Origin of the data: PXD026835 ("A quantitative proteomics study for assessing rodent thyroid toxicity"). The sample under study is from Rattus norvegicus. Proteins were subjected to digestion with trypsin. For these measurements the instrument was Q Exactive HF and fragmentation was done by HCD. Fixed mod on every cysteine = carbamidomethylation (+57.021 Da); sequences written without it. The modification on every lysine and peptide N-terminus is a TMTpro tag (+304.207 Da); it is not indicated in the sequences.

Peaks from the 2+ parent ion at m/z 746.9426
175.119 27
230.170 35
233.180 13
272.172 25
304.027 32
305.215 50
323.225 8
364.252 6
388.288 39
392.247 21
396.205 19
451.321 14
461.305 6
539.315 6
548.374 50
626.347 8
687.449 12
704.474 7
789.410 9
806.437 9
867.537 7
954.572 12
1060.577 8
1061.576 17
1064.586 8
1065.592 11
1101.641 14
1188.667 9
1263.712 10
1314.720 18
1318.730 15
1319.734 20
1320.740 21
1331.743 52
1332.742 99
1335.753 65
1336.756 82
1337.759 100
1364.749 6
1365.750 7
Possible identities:
1. SFSYKPR: confident
Modifications: only the fixed ones
Chemical formula: C57[13C]14H111N13[15N]4O17
Calculated mass: 1491.8695 Da
Error: +0.8 ppm
Intensity explained: 21%
Backbone bonds with an ion: 6 of 6
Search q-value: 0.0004
Order not shown by the fragments: none
Labelled peaks:
intact tag 305.215
y1 175.119
y2 272.172
b1 392.247
y6 1101.641
y3-NH3 687.449
y5 954.572
b4 789.410
b3 626.347
y3 704.474
y4 867.537
b2 539.315
a1 364.252